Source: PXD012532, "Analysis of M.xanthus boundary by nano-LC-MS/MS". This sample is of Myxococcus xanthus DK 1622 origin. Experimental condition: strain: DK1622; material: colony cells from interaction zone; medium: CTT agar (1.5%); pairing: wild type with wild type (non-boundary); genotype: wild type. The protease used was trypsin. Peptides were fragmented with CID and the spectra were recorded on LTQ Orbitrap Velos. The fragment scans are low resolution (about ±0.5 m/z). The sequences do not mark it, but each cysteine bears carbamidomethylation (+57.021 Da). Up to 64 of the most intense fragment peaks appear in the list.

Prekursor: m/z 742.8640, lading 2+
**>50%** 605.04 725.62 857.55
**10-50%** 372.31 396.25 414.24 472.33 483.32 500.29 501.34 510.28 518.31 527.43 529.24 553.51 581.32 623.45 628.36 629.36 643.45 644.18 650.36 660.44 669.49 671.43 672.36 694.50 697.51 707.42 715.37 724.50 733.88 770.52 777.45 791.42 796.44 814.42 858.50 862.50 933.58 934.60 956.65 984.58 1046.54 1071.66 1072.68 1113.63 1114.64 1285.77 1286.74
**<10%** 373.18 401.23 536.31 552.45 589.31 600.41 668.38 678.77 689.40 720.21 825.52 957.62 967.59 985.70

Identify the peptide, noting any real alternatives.
FEHDVSVGIEPQK
Est. probability: 0.90

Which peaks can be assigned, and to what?
  605.04 y_11²⁺
  857.55 y_8
  628.36 b_5
  1113.63 b_10
  733.88 precursor-H2O²⁺
  372.31 y_3
  1071.66 y_10
  671.43 y_6
  956.65 y_9
  1072.68 y_10 13C
  984.58 b_9
  414.24 b_3
  770.52 y_7
  672.36 y_6 13C
  858.50 y_8 13C
  529.24 b_4
  1114.64 b_10 13C
  796.44 b_7-H2O
  501.34 y_4 or a_4
  483.32 y_4-H2O
  669.49 y_12²⁺
  715.37 b_6
  396.25 b_3-H2O
  629.36 b_5 13C
  814.42 b_7
  985.70 b_9 13C
  373.18 y_3 13C
  957.62 y_9 13C
  600.41 a_5

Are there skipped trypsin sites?
Missed sites: 0.